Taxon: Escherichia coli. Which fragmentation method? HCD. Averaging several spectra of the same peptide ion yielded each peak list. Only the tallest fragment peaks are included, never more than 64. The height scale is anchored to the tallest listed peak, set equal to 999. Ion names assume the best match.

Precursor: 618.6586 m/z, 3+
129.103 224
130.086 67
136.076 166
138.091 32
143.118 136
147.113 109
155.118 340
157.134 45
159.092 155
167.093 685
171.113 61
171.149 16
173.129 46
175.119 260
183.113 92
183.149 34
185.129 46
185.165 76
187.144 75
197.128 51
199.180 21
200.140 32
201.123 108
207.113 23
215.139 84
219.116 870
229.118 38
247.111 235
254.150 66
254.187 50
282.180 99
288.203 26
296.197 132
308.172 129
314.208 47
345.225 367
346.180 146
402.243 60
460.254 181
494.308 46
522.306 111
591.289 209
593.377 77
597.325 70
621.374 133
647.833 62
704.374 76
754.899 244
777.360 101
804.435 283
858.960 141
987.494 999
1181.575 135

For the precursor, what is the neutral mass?
That works out to 1852.954 Da: (m/z − 1.00728) × 3.

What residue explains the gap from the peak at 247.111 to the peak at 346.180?
gap=99.069; residue=valine (V); residue mass=99.068

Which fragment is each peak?
987.49: y9; 219.12: a2; 345.23: y3; 804.44: y14++; 175.12: y1; 754.90: y13++; 247.11: b2; 591.29: y10++; 460.25: y4; 346.18: b3; 143.12: int(GL-CO); 1181.58: y10; 296.20: int(VTL-H2O); 308.17: int(IH(cam)); 522.31: int(TLIH(cam)); 201.12: int(VT); 777.36: y7; 282.18: b3-CH4SO; 183.11: b2-CH4SO; 215.14: int(TL); 704.37: y12++; 187.14: int(TL-CO); 597.33: parent-CH4SO+++; 647.83: y11++; 171.11: int(GL); 197.13: int(TL-H2O); 314.21: int(VTL); 173.13: int(VT-CO); 185.13: int(IA); 157.13: int(IA-CO); 288.20: y2

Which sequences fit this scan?
#1 M(ox)VVTLIH(cam)PIAMDDGLR (99%)

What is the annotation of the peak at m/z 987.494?
That's y9 at m/z 987.494, in other words the last 9 residues (PIAMDDGLR), charge 1+.

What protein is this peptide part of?
Elongation factor Tu 2 (tufB, P0CE48), residues 359 to 374 (other genes whose proteins hold it: 1).

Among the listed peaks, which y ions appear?
y1, y2, y3, y4, y7, y9, y10, y11, y12, y13 and y14.

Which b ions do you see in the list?
b2 and b3.